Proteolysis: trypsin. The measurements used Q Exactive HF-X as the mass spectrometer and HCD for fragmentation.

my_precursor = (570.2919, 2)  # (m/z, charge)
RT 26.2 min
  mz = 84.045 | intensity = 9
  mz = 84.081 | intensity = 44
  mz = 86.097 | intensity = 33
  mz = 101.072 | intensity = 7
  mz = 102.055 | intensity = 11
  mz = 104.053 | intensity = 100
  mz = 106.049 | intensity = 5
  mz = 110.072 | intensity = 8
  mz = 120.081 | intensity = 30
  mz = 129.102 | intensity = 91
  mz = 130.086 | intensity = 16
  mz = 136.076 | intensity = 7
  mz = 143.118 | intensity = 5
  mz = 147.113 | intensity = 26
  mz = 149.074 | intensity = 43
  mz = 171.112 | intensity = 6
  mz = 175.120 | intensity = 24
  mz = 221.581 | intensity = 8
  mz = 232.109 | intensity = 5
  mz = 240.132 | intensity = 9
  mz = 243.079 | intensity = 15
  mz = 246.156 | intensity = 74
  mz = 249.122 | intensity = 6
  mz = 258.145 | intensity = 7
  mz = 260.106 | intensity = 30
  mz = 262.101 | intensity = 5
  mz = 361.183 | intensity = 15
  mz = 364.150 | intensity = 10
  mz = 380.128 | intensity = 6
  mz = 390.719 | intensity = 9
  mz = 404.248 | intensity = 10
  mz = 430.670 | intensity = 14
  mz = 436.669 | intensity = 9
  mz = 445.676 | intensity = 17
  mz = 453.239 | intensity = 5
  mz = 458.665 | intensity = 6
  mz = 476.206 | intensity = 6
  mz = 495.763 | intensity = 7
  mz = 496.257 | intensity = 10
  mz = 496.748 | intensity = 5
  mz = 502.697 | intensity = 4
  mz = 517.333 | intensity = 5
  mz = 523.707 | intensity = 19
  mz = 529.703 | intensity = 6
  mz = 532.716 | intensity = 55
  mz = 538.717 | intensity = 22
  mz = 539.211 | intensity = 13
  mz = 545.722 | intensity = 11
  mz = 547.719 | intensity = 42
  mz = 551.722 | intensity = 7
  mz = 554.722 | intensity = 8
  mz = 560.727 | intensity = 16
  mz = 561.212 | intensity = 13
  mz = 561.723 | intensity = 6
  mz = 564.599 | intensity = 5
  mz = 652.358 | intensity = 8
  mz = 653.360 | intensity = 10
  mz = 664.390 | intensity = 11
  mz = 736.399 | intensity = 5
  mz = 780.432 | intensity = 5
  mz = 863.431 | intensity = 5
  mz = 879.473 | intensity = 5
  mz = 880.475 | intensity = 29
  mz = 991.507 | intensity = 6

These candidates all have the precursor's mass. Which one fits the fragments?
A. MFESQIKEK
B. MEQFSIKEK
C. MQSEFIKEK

Option C, MQSEFIKEK.

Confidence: almost certain
Matched peaks:
imm E-H2O: 84.05
imm K-NH3: 84.08
imm L/I: 86.10
imm Q: 101.07
imm E: 102.06
imm M: 104.05
imm F: 120.08
y1-H2O: 129.10
y1-NH3: 130.09
y1: 147.11
a2: 232.11
b2-NH3: 243.08
y2-H2O: 258.15
b2: 260.11
int(SEF): 364.15
y3: 404.25
y8-H2O^2+: 495.76
y8-NH3^2+: 496.26
y4: 517.33
y7: 880.48
y8-NH3: 991.51